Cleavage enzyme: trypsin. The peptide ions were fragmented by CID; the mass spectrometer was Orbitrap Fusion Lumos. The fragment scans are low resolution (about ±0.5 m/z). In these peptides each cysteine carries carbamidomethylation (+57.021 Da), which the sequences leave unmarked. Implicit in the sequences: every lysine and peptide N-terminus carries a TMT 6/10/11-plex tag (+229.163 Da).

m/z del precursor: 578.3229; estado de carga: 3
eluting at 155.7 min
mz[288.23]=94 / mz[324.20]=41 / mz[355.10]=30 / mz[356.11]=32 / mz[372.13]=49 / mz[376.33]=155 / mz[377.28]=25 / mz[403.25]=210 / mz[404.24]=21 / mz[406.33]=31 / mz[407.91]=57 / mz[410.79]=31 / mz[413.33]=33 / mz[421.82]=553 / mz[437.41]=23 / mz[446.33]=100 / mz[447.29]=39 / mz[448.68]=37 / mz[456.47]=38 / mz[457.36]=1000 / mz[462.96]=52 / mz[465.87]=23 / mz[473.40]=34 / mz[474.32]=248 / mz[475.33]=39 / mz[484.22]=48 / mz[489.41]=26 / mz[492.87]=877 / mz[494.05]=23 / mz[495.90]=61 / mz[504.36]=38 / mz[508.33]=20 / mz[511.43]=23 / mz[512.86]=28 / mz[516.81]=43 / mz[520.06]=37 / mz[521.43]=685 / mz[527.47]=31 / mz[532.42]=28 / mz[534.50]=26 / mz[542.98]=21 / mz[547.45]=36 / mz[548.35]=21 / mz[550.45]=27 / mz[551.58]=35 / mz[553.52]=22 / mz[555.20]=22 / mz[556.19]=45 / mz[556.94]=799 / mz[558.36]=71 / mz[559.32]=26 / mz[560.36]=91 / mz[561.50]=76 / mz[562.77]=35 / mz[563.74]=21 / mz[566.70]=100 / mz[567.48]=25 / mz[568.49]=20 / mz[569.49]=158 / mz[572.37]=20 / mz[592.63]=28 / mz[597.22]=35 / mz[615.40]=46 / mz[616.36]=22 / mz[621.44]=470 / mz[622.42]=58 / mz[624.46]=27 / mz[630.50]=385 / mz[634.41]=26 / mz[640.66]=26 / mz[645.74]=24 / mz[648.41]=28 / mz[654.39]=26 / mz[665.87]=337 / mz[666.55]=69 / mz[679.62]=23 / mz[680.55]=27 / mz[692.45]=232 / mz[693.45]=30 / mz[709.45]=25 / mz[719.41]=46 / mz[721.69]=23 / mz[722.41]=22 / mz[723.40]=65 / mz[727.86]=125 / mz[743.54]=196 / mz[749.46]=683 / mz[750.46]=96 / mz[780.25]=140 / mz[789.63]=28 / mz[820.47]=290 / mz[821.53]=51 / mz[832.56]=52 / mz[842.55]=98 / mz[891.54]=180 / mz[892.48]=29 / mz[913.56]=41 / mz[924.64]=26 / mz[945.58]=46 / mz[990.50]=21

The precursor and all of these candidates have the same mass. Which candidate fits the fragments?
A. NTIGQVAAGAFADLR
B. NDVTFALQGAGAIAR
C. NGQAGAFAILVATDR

A (NTIGQVAAGAFADLR). b and y ions matched to peaks: 17 for A, 5 for B and 3 for C.

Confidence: confident
Peak annotations:
mz,ion
288.23,y2
403.25,y3
404.24,y3 iso1
421.82,b6++
446.33,y9++
457.36,b7++
474.32,y4
475.33,y4 iso1
492.87,b8++
521.43,b9++
556.94,b10++
558.36,b3
559.32,b3 iso1
615.40,b4
616.36,b4 iso1
621.44,y5
622.42,y5 iso1
630.50,b11++
665.87,b12++
692.45,y6
693.45,y6 iso1
743.54,b5
749.46,y7
750.46,y7 iso1
780.25,b14++
820.47,y8
821.53,y8 iso1
842.55,b6
891.54,y9
892.48,y9 iso1
913.56,b7
990.50,y10